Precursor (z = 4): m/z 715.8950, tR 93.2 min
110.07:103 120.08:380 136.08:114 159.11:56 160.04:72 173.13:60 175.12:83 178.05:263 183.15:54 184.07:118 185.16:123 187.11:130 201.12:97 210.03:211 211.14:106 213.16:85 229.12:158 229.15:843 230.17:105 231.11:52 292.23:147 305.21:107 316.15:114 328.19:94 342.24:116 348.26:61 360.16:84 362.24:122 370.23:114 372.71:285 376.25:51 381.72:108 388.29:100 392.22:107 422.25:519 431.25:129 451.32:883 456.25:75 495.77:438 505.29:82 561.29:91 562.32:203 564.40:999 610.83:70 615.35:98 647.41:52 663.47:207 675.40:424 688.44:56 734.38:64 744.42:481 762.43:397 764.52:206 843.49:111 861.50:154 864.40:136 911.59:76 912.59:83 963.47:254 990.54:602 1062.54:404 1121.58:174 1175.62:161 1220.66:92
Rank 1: (tmtpro)-AEGISVEMVIVEDDSAFTVLK(tmtpro)
Probability correct: 0.99
Alternative assignments: none
Monoisotopic mass: 2859.5437 Da | Backbone bonds with an ion: 14 of 20 | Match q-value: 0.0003 | Source protein: Triokinase/FMN cyclase (Tkfc, Q8VC30) | Location: 127-147
Ions assigned: 120.08 -> imm(F) | 159.11 -> int. SV-CO | 173.13 -> int. IS-CO | 185.16 -> int. VI-CO | 187.11 -> int. SV | 201.12 -> int. IS | 213.16 -> int. VI | 229.12 -> int. VE | 305.21 -> whole tag | 316.15 -> int. SVE | 348.26 -> a1+ | 360.16 -> int. VEM | 376.25 -> b1+ | 451.32 -> y1+ | 505.29 -> b2+ | 562.32 -> b3+ | 564.40 -> y2+ | 647.41 -> a4+ | 663.47 -> y3+ | 675.40 -> b4+ | 744.42 -> b5-H2O+ | 762.43 -> b5+ | 764.52 -> y4+ | 843.49 -> b6-H2O+ | 861.50 -> b6+ | 911.59 -> y5+ | 912.59 -> y5+ M+1 | 990.54 -> b7+ | 1121.58 -> b8+ | 1220.66 -> b9+

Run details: Species in the dataset: Acyrthosiphon pisum and Mus musculus. Sample details: material: tissue membrane protein fraction (pooled TMT mix of six tissues); tmt channels: kidney, heart, brain, liver, brown adipose tissue, white adipose tissue (2 replicates each), tissue mixture; extract: SDC-ACE enriched de-palmitoylated peptides; method: TMTpro labelling, high pH RP fractionation, Orbitrap Exploris 480, HCD; fraction: high pH fraction 05. For digestion, trypsin was used. How were the ions fragmented? By HCD.